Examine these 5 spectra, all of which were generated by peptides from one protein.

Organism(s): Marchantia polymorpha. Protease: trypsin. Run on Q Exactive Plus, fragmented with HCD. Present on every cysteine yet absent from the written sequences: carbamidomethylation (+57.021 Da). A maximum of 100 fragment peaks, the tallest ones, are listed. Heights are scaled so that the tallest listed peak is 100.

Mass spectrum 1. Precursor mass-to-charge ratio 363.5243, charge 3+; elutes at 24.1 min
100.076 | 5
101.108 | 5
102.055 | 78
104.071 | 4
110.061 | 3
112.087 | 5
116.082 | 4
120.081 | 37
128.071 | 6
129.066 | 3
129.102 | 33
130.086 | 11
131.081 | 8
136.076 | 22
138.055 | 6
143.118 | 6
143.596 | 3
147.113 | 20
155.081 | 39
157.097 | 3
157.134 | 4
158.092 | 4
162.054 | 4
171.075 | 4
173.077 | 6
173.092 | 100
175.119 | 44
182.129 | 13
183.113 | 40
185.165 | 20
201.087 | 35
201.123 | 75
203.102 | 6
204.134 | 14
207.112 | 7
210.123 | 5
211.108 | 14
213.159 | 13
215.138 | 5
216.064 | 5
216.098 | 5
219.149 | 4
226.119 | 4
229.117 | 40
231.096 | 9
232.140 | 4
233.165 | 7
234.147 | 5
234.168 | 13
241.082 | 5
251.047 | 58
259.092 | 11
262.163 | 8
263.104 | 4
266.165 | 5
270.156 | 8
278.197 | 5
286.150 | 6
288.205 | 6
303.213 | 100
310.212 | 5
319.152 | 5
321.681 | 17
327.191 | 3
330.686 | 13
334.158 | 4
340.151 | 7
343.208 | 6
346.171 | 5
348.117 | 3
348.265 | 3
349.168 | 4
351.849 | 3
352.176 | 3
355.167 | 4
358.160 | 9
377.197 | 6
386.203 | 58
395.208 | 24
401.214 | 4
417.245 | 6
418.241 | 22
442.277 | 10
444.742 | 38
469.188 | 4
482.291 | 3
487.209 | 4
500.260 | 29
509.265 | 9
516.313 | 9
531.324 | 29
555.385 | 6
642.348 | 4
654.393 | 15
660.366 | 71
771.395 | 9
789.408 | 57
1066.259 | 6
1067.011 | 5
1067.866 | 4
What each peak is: 175.12 -> y1 +R; 303.21 -> y2 +K; 418.24 -> y3 +D; 531.32 -> y4 +L; 266.17 -> y4(2+); 660.37 -> y5 +E; 330.69 -> y5(2+); 789.41 -> y6 +E; 395.21 -> y6(2+); 444.74 -> y7(2+) +V; 509.27 -> y8(2+) +E; 201.09 -> b2 +AE; 158.09 -> y1-NH3; 143.60 -> y2-NH3(2+); 401.21 -> y3-NH3; 321.68 -> y5-H2O(2+); 771.40 -> y6-H2O; 386.20 -> y6-H2O(2+); 500.26 -> y8-H2O(2+); 173.09 -> a2; 201.12 -> int. EV-CO; 211.11 -> int. EV-H2O; 229.12 -> int. EV; 231.10 -> int. EE-CO; 241.08 -> int. EE-H2O; 259.09 -> int. EE; 340.15 -> int. EVE-H2O; 358.16 -> int. EVE; 101.11 -> Imm-K; 102.06 -> Imm-E; 112.09 -> Imm-R-NH3
Candidate: AEVEELDKR
Probability correct: 99%

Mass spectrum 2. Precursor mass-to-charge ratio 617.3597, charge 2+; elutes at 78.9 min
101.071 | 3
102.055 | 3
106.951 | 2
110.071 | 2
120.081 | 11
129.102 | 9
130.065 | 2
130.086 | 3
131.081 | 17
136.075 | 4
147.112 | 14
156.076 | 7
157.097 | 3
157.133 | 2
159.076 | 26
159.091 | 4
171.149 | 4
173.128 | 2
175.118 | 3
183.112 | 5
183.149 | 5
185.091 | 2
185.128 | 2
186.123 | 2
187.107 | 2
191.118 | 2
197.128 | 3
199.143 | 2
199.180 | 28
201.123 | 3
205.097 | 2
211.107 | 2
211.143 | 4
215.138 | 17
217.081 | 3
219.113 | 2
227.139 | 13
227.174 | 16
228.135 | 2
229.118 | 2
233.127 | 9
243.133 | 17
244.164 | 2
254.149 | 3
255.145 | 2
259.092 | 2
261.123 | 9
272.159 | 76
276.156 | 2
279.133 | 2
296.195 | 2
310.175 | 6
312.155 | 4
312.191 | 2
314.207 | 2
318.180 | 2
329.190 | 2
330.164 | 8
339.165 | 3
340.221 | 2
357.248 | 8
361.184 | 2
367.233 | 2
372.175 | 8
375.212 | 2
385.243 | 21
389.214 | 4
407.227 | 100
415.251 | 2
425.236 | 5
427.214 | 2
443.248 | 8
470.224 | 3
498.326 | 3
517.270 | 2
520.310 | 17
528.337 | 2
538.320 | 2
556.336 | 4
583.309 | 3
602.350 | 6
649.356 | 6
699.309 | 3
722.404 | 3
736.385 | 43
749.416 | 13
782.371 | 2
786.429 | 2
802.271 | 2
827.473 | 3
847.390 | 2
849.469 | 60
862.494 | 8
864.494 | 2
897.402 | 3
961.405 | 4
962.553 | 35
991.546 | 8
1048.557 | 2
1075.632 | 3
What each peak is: 147.11 -> y1 +K; 310.18 -> y2 +Y; 407.23 -> y3 +P; 520.31 -> y4 +I; 649.36 -> y5 +E; 736.39 -> y6 +S; 849.47 -> y7 +I; 425.24 -> y7(2+); 962.55 -> y8 +I; 1075.63 -> y9 +I; 538.32 -> y9(2+); 159.08 -> b2 +SA; 272.16 -> b3 +I; 385.24 -> b4 +I; 498.33 -> b5 +I; 129.10 -> y1-H2O; 130.09 -> y1-NH3; 389.21 -> y3-H2O; 254.15 -> b3-H2O; 367.23 -> b4-H2O; 131.08 -> a2; 244.16 -> a3; 357.25 -> a4; 157.13 -> int. AI-CO; 173.13 -> int. IS-CO; 183.11 -> int. IS-H2O; 183.15 -> int. IP-CO; 185.13 -> int. AI; 199.18 -> int. II-CO; 201.12 -> int. IS; 211.14 -> int. IP; 215.14 -> int. EI-CO; 217.08 -> int. SE; 227.17 -> int. II; 233.13 -> int. PY-CO; 243.13 -> int. EI; 261.12 -> int. PY; 296.20 -> int. IIS-H2O; 312.16 -> int. ISE-H2O; 314.21 -> int. IIS; 330.16 -> int. ISE; 427.21 -> int. SEIP; 443.25 -> int. IISE; 102.06 -> Imm-E; 136.08 -> Imm-Y
Candidate: SAIIISEIPYK
Probability correct: 99%

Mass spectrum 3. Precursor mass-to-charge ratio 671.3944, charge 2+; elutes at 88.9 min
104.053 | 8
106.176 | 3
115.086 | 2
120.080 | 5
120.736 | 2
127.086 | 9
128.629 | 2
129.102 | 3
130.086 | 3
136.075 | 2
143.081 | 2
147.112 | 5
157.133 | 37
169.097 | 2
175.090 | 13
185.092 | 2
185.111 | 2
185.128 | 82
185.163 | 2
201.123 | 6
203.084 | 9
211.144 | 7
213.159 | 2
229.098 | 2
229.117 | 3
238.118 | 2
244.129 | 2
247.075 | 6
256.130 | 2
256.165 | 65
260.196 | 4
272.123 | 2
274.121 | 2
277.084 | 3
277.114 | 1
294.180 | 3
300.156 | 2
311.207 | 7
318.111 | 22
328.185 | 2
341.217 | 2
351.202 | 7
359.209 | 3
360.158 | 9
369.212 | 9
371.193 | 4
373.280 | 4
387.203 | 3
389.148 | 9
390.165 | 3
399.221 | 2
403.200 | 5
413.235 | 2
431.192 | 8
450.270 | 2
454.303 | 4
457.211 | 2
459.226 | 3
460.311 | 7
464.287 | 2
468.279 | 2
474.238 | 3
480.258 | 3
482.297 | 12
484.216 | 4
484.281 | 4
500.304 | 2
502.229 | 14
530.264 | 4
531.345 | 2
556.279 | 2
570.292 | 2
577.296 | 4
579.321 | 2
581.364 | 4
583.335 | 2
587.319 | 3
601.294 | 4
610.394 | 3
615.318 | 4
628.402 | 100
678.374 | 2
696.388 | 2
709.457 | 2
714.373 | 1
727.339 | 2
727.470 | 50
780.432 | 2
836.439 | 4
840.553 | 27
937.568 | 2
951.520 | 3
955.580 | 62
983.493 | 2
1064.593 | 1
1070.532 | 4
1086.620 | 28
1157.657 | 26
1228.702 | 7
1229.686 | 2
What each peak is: 147.11 -> y1 +K; 260.20 -> y2 +L; 373.28 -> y3 +L; 460.31 -> y4 +S; 531.35 -> y5 +A; 628.40 -> y6 +P; 727.47 -> y7 +V; 840.55 -> y8 +I; 955.58 -> y9 +D; 1086.62 -> y10 +M; 1157.66 -> y11 +A; 1228.70 -> y12 +A; 185.13 -> b2 +LA; 256.17 -> b3 +A; 387.20 -> b4 +M; 502.23 -> b5 +D; 615.32 -> b6 +I; 129.10 -> y1-H2O; 130.09 -> y1-NH3; 610.39 -> y6-H2O; 709.46 -> y7-H2O; 937.57 -> y9-H2O; 484.22 -> b5-H2O; 157.13 -> a2; 359.21 -> a4; 474.24 -> a5; 587.32 -> a6; 115.09 -> int. AA-CO; 143.08 -> int. AA; 169.10 -> int. PA; 175.09 -> int. AM-CO; 185.16 -> int. IV-CO; 201.12 -> int. SL; 203.08 -> int. AM; 213.16 -> int. IV; 229.12 -> int. DI; 238.12 -> int. PAS-H2O; 247.08 -> int. MD; 256.13 -> int. PAS; 274.12 -> int. AAM; 318.11 -> int. AMD; 328.19 -> int. DIV; 360.16 -> int. MDI; 369.21 -> int. PASL; 389.15 -> int. AAMD; 431.19 -> int. AMDI; 459.23 -> int. MDIV; 482.30 -> int. PASLL; 104.05 -> Imm-M
Candidate: LAAMDIVPASLLK
Probability correct: 99%

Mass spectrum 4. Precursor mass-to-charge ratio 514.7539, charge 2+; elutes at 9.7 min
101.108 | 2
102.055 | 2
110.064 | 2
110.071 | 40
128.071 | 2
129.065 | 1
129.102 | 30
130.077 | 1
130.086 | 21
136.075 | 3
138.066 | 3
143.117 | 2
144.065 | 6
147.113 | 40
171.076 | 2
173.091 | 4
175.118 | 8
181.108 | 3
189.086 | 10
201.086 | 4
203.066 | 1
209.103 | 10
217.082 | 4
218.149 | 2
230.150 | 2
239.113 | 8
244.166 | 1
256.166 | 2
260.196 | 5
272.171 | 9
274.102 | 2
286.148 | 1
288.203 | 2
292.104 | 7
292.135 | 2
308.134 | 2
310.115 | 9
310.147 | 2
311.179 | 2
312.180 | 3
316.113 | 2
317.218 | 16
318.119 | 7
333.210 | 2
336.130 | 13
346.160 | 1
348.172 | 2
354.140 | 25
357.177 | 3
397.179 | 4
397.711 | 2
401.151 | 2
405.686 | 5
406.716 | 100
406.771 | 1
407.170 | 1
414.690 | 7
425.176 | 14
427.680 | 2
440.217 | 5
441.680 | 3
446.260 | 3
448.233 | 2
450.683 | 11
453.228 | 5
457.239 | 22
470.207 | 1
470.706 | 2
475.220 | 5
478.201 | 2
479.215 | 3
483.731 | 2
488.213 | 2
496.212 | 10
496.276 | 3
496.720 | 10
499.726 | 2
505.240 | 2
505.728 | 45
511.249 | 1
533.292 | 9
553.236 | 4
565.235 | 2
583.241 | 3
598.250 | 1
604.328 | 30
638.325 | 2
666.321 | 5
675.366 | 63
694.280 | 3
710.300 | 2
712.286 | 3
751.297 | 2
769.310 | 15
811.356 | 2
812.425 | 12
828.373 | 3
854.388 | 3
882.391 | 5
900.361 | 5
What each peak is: 147.11 -> y1 +K; 260.20 -> y2 +L; 317.22 -> y3 +G; 446.26 -> y4 +E; 533.29 -> y5 +S; 604.33 -> y6 +A; 675.37 -> y7 +A; 812.43 -> y8 +H; 406.72 -> y8(2+); 457.24 -> y9(2+) +T; 217.08 -> b2 +DT; 354.14 -> b3 +H; 425.18 -> b4 +A; 496.21 -> b5 +A; 583.24 -> b6 +S; 712.29 -> b7 +E; 769.31 -> b8 +G; 882.39 -> b9 +L; 129.10 -> y1-H2O; 130.09 -> y1-NH3; 397.71 -> y8-H2O(2+); 448.23 -> y9-H2O(2+); 336.13 -> b3-H2O; 407.17 -> b4-H2O; 478.20 -> b5-H2O; 565.24 -> b6-H2O; 694.28 -> b7-H2O; 751.30 -> b8-H2O; 189.09 -> a2; 397.18 -> a4; 181.11 -> int. HA-CO; 209.10 -> int. HA; 239.11 -> int. TH; 274.10 -> int. SEG; 101.11 -> Imm-K; 102.06 -> Imm-E; 110.07 -> Imm-H
Candidate: DTHAASEGLK
Probability correct: 99%

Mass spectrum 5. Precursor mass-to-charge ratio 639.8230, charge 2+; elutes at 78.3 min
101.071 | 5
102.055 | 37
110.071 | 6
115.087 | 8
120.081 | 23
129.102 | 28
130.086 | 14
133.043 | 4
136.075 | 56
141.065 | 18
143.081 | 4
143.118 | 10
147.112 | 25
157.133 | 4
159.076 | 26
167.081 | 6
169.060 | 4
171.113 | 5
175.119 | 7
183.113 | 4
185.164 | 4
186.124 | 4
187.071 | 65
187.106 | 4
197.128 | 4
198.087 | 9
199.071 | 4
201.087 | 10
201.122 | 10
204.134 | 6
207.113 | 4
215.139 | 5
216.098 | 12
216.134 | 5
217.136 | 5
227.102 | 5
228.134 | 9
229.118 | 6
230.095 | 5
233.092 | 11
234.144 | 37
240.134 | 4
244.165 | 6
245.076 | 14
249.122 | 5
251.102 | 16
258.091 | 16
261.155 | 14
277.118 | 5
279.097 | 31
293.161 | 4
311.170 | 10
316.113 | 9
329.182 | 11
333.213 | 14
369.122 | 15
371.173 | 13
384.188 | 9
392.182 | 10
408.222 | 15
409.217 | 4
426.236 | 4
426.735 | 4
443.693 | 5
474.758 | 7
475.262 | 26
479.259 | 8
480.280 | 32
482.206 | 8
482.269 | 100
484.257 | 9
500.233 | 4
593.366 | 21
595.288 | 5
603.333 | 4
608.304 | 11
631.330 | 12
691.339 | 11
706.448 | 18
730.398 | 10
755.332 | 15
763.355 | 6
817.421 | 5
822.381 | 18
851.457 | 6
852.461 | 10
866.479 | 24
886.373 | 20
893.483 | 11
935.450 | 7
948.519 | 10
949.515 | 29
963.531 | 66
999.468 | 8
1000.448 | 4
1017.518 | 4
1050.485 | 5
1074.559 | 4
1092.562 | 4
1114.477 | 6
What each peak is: 147.11 -> y1 +K; 234.14 -> y2 +S; 333.21 -> y3 +V; 480.28 -> y4 +F; 593.37 -> y5 +L; 706.45 -> y6 +L; 866.48 -> y7 +C; 963.53 -> y8 +P; 482.27 -> y8(2+); 187.07 -> b2 +AD; 316.11 -> b3 +E; 129.10 -> y1-H2O; 130.09 -> y1-NH3; 216.13 -> y2-H2O; 1074.56 -> y9-H2O; 169.06 -> b2-H2O; 159.08 -> a2; 371.17 -> int. PCL; 484.26 -> int. PCLL; 631.33 -> int. PCLLF; 730.40 -> int. PCLLFV; 102.06 -> Imm-E; 120.08 -> Imm-F; 133.04 -> Imm-C(cam)
Candidate: ADEPCLLFVSK
Probability correct: 99%
Apparently also in the isolation window: YDIMM[+15.9949]EAFGGK (2+, m/z 639.28): 204.13 -> y2; 261.16 -> y3; 279.10 -> b2; 392.18 -> b3; 408.22 -> y4; 479.26 -> y5; 608.30 -> y6; 886.37 -> y8

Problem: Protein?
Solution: DNA gyrase subunit A, chloroplastic/mitochondrial (AXG93_3218s1270, A0A176WHT3).

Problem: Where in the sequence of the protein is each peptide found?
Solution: AEVEELDKR (383-391), SAIIISEIPYK (395-405), DTHAASEGLK (540-549), LAAMDIVPASLLK (839-851), ADEPCLLFVSK (861-871).

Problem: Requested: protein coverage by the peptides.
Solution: The sequence coverage is 54 of 990 residues, equal to 5%.